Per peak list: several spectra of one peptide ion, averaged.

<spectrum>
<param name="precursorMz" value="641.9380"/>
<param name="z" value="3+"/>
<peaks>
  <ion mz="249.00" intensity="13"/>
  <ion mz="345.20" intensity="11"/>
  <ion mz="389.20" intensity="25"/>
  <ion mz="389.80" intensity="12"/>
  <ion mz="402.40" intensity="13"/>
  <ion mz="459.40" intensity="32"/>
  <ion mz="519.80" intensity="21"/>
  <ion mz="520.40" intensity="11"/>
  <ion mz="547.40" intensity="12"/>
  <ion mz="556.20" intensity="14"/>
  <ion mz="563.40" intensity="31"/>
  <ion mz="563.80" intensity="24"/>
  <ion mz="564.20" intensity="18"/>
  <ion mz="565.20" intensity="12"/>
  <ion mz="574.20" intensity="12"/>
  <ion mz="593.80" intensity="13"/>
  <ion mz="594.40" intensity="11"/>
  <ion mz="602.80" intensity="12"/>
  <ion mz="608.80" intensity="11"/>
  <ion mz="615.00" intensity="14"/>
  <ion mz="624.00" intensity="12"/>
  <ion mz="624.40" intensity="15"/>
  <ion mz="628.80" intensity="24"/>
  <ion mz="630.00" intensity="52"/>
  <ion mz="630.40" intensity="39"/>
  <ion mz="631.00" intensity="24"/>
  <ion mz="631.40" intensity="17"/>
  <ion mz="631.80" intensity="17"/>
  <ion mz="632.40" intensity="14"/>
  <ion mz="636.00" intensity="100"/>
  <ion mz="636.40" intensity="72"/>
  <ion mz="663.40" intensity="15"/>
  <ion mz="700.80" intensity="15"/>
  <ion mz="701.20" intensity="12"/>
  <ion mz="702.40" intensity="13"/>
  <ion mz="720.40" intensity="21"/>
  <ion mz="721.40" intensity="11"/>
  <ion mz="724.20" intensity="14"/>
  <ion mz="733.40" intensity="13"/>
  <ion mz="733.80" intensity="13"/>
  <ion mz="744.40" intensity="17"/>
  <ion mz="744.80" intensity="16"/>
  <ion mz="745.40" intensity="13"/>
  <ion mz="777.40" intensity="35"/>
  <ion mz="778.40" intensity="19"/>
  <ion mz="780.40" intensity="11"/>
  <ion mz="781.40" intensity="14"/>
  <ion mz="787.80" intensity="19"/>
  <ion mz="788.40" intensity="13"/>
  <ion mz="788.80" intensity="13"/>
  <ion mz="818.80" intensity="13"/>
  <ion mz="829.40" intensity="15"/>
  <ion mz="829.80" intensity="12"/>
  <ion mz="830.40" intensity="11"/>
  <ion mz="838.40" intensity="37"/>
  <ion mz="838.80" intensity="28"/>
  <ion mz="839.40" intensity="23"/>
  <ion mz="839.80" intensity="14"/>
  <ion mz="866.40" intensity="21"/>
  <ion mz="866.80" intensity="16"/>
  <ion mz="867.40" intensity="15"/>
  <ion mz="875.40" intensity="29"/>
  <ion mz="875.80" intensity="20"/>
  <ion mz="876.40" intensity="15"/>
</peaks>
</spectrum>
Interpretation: TFTSSGSMSGGM(+15.99)GGGM(+15.99)GGGIR 80%; or TFTSSGSM(+15.99)SGGMGGGM(+15.99)GGGIR 15%
Annotation for the first candidate: 345.20 = y3 | 402.40 = y4 | 459.40 = y5 | 519.80 = y12²⁺ | 563.40 = y13²⁺ | 602.80 = b13²⁺ | 628.80 = y14²⁺ | 636.00 = p-H2O³⁺ | 663.40 = y7 | 700.80 = y16²⁺ | 702.40 = y8-H2O | 720.40 = y8 | 721.40 = y8 M+1 | 733.40 = b16²⁺ | 744.40 = y17²⁺ | 777.40 = y9 | 778.40 = y9 M+1 | 781.40 = b8-H2O or b18-H2O²⁺ | 787.80 = y18²⁺ | 818.80 = b19²⁺ | 838.40 = y19²⁺ | 875.40 = b20²⁺

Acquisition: Biological source: Danio rerio. Precursor fragmentation: CID. The fragment scans are low resolution (about ±0.5 m/z).